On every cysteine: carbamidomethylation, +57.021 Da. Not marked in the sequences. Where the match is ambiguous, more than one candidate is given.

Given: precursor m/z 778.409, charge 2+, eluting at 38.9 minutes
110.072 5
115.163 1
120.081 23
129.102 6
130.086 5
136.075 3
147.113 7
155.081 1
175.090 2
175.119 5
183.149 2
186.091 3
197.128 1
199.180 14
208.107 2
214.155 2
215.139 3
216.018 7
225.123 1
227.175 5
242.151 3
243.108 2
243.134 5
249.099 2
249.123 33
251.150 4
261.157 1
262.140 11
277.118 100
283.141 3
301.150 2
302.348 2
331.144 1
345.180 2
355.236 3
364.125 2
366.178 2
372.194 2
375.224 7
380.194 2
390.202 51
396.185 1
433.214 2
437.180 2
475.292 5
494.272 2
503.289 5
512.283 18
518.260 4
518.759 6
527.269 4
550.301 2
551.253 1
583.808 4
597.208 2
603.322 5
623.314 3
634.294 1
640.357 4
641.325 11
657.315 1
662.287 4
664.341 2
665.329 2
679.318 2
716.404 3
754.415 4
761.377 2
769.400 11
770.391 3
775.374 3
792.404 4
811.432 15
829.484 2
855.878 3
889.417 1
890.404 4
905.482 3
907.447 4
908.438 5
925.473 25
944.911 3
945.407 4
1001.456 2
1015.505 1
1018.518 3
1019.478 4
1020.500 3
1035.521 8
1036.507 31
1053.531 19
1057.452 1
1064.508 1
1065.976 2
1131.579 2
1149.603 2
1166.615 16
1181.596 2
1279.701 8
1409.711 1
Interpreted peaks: 147.113 is y1 +K, 262.140 is y2 +D, 375.224 is y3 +L, 512.283 is y4 +H, 641.325 is y5 +E, 754.415 is y6 +I, 811.432 is y7 +G, 925.473 is y8 +N, 1053.531 is y9 +Q, 527.269 is y9++, 1166.615 is y10 +I, 583.808 is y10++, 1279.701 is y11 +L, 640.357 is y11++, 277.118 is b2 +FE, 390.202 is b3 +L, 503.289 is b4 +I, 1181.596 is b10, 1409.711 is b12 +LD, 129.102 is y1-H2O, 130.086 is y1-NH3, 494.272 is y4-H2O, 623.314 is y5-H2O, 1035.521 is y9-H2O, 1036.507 is y9-NH3, 518.260 is y9-H2O++, 518.759 is y9-NH3++, 372.194 is b3-H2O, 249.123 is a2, 475.292 is a4, 769.400 is p-H2O++, 199.180 is int LI-CO, 214.155 is int IQ-CO, 215.139 is int EL-CO, 225.123 is int EL-H2O, 227.175 is int LI, 242.151 is int IQ, 243.108 is int QN, 243.134 is int EL, 251.150 is int HL, 355.236 is int LIQ, 366.178 is int HLD, 380.194 is int IEH, 110.072 is imm. H, 120.081 is imm. F
Plausible peptides:
1) FELIQNGIEHLDK, 99%
Modifications: none
Formula: C70H110N18O22
Calculated mass: 1554.8042 Da
Matched intensity: 79%
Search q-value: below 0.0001
Source protein: SF-assemblin/beta giardin family protein (QR46_2237, A0A132NUM7)
Organism: Giardia duodenalis
Neutral mass: 1554.803 Da

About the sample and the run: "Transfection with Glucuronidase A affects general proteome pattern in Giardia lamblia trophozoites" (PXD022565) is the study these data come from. organism=Giardia duodenalis assemblage B. Recorded for this sample: strain: WBC6; material: trophozoites; genotype: wild type (untransfected); medium: modified TYI-S-33. The enzyme used for digestion was trypsin. For these measurements the instrument was Q Exactive HF and fragmentation was done by HCD.